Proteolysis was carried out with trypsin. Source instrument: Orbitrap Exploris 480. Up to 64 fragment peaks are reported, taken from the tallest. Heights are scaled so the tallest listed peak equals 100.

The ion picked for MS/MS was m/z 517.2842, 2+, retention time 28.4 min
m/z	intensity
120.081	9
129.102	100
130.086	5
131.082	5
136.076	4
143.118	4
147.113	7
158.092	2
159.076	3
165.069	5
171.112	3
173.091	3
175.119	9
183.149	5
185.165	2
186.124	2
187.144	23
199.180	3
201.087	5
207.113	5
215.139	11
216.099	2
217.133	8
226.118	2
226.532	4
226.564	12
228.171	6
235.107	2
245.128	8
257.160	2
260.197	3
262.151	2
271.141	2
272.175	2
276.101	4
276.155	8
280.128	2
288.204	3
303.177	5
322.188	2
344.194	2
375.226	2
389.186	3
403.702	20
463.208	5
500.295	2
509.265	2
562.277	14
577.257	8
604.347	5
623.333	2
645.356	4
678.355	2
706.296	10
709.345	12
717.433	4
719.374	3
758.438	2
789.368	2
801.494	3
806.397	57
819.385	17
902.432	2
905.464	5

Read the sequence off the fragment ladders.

The precursor's neutral mass is 1032.554 Da, given m/z 517.2842 and charge 2+.

Starting from water plus a proton (19.018), the y series reads from the C-terminus:
y1 175.119: +156.101 = R
y 303.177: +128.058 = a gap, perhaps Q, or A + G
y 463.208: +160.031 = C(+57.02)
y 562.277: +99.069 = V
y 709.345: +147.068 = F
y 806.397: +97.052 = P
y 905.464: +99.067 = V
Going from the last y ion to the whole peptide (MH+): 128.10 = K

So far the sequence reads KVPFVC(+57.02)[128.058 Da]R, with masses in place of the unread parts.

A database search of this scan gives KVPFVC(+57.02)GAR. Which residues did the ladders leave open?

128.058: GA, 128.059 by calculation
Total: 1032.554 Da calculated, 1032.554 Da from the precursor.

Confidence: 0.99
Assigned peaks:
Imm-F 120.081
y1-NH3 158.092
y1 175.119
b2 228.171
y3 303.177
internal VPF 344.194
y7 2+ 403.702
y4 463.208
y5 562.277
y6 709.345
y7-NH3 789.368
y7 806.397
y8 905.464